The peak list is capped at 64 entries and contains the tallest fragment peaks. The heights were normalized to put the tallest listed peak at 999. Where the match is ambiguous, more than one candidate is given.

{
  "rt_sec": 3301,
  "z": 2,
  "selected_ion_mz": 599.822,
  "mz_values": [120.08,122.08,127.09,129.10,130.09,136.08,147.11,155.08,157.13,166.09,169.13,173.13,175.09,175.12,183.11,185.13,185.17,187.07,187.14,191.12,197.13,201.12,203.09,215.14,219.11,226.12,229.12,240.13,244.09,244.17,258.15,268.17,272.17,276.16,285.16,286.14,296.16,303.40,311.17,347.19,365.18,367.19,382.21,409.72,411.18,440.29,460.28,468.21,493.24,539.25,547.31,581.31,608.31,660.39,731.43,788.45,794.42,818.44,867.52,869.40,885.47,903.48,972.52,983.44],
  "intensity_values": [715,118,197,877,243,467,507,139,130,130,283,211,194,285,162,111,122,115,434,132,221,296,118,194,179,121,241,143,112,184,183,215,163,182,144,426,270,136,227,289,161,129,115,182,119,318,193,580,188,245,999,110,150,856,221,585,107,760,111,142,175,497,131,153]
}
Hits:
1. [Gln->pyro-Glu]-QALDGAISLAEK (prob. 0.99)
Mods: cyclisation to pyroglutamate on the N-terminus
Theoretical neutral mass: 1197.6241 Da
Share of listed intensity explained: 47%
Backbone bonds with an ion: 9 of 11
Order taken from the database: Q1-L3
Peak identities:
129.10  y1-H2O
130.09  y1-NH3
147.11  y1
155.08  a2
244.09  int. DGA
258.15  y2-H2O
268.17  a3
276.16  y2
286.14  int. LDG
296.16  b3
347.19  y3
411.18  b4
460.28  y4
468.21  b5
539.25  b6
547.31  y5
660.39  y6
731.43  y7
788.45  y8
885.47  y9-H2O
903.48  y9

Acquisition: The digesting enzyme was trypsin. The method of fragmentation was HCD.